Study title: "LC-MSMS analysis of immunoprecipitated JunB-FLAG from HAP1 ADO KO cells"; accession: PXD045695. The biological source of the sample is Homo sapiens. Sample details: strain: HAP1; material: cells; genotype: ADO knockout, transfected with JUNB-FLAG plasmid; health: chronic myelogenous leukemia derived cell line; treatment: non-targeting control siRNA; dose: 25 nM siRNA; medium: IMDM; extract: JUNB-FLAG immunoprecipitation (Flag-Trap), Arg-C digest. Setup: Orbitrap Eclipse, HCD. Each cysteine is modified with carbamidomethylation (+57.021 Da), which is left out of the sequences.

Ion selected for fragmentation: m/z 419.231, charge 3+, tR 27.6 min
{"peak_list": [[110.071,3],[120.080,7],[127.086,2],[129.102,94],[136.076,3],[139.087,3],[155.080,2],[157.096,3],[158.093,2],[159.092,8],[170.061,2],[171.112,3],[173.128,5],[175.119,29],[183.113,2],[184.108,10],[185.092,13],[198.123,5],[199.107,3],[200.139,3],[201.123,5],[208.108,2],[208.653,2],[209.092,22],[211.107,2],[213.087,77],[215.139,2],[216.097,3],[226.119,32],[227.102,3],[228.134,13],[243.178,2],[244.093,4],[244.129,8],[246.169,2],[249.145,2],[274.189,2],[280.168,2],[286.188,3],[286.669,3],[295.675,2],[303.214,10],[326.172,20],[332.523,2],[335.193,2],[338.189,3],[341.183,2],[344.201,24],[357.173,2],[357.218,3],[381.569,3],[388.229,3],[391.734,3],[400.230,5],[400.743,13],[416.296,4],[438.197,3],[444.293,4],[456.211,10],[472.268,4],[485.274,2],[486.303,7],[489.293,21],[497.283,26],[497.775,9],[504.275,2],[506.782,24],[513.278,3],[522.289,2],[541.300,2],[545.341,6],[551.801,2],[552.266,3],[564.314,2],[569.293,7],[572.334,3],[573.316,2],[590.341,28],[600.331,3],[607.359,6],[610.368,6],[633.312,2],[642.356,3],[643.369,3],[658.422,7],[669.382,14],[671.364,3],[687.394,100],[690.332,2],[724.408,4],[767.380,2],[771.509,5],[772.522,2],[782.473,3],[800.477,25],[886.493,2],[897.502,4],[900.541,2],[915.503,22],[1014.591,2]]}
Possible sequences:
1. DKPDLPTWKR | 98%
Modifications: none
Formula: C57H90N16O16
Theoretical neutral mass: 1254.6721 Da
Explained intensity: 62%
Bond coverage: 8 of 9
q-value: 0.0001
Assigned peaks: y5 at 687.394, PD internal at 213.087, b2-H2O at 226.119, y1 at 175.119, y4 at 590.341, y6 at 800.477, y8^2+ at 506.782, y5^2+ at 344.201, y7 at 915.503, y3 at 489.293, PDL internal at 326.172, y5-H2O at 669.382, y6^2+ at 400.743, PD-CO internal at 185.092, y2 at 303.214, b4 at 456.211, y8-H2O^2+ at 497.775, b2 at 244.129, imm W at 159.092, b5 at 569.293, y7-H2O at 897.502, y3-NH3 at 472.268, y2-NH3 at 286.188, y8^3+ at 338.189, b5-NH3 at 552.266, PT internal at 199.107, b2-NH3 at 227.102, b4-H2O at 438.197, y4-H2O at 572.334, PT-CO internal at 171.112, y4-H2O^2+ at 286.669, y6-H2O^2+ at 391.734, y6-H2O at 782.473, a5 at 541.300, y4-NH3 at 573.316, b3 at 341.183, y5-H2O^2+ at 335.193, y4^2+ at 295.675, y1-NH3 at 158.093